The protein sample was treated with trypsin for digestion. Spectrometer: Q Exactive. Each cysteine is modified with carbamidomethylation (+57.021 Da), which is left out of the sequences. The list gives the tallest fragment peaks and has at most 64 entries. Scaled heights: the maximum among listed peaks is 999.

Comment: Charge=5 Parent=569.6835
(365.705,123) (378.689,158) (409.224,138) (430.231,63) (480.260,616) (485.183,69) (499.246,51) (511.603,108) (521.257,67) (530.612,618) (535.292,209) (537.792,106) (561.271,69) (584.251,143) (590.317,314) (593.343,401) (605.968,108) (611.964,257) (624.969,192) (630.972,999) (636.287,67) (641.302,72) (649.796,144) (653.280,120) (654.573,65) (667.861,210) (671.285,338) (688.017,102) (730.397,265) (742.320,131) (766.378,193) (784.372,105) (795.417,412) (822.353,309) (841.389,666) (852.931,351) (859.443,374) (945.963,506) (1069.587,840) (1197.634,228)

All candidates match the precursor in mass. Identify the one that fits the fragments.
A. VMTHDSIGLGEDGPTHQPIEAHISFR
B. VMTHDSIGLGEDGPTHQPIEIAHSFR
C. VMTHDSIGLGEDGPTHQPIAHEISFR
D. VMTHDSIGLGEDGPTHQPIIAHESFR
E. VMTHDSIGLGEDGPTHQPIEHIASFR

E
In terms of matched b and y ions, the counts are 20 for A, 20 for B, 18 for C, 18 for D and 22 for E.

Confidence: very high
Peaks accounted for: y3 = 409.224, y4 = 480.260, y5 = 593.343, y6 = 730.397, y6++ = 365.705, y7 = 859.443, y7++ = 430.231, y9 = 1069.587, y9++ = 535.292, y10 = 1197.634, y11++ = 667.861, y13+++ = 511.603, y14++ = 795.417, y14+++ = 530.612, y15++ = 852.931, y16+++ = 611.964, y17++ = 945.963, y17+++ = 630.972, b5 = 584.251, b6 = 671.285, b7 = 784.372, b8 = 841.389, y10-H2O++ = 590.317, b6-H2O = 653.280, internal MTHD = 485.183